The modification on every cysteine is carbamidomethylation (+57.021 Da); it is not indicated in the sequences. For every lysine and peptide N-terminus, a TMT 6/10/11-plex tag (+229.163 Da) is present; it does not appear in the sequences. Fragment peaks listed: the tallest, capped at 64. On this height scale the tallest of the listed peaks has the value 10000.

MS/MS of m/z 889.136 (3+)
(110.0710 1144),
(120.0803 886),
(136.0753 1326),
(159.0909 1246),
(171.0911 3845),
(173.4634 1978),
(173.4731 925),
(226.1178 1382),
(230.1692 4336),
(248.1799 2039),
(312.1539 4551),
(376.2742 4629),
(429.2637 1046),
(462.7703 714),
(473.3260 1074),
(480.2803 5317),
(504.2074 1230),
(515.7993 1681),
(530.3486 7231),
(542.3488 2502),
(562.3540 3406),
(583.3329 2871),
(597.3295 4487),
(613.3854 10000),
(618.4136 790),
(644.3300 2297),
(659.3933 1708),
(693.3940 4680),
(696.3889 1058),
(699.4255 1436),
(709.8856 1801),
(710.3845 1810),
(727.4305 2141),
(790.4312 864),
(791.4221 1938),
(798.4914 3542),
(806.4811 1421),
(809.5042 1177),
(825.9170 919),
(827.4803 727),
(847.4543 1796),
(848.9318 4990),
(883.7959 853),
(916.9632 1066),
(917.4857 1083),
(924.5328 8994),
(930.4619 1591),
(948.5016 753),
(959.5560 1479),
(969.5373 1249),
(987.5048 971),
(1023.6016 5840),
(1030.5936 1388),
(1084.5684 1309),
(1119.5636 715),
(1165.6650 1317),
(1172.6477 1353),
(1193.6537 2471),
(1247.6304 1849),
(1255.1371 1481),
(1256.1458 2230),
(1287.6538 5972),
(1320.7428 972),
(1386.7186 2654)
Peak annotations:
376.2742: y1 +K
562.3540: y2 +W
693.3940: y3 +M
806.4811: y4 +I
969.5373: y5 +Y
1084.5684: y6 +D
1247.6304: y7 +Y
959.5560: b5
480.2803: b5++
1030.5936: b6 +A
515.7993: b6++
1193.6537: b7 +Y
597.3295: b7++
709.8856: b9++ +PQ
791.4221: b10++ +Y
848.9318: b11++ +D
930.4619: b12++ +Y
1165.6650: a7
504.2074: internal PQYD
136.0753: imm(Y)
159.0909: imm(W)
230.1692: intact tag
710.3845: b9++ 13C
Hits:
#1 AGKEDAYPQYDYIMWK	0.99
Mods: only the fixed ones; Molecular formula: C116[13C]12H188N23[15N]3O33S; Theoretical neutral mass: 2664.3866 Da; Intensity explained: 37%; Backbone bonds with an ion: 10 of 15; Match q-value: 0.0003; Source protein: Beta-xylanase (CTHT_0039870, G0S8P5); Location: 55-70; Neutral mass: 2664.386 Da

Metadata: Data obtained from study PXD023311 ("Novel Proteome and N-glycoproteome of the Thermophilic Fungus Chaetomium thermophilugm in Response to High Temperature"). organism=Thermochaetoides thermophila. The sample: strain: CGMCC 3.17990; material: mycelium; medium: CCM medium; time: 3 days growth; temperature: 30, 50 and 55 °C mixed in one TMT set; fraction: 6. The peptides come from proteins digested with trypsin. Fragmentation was carried out by HCD, with Q Exactive Plus as the instrument.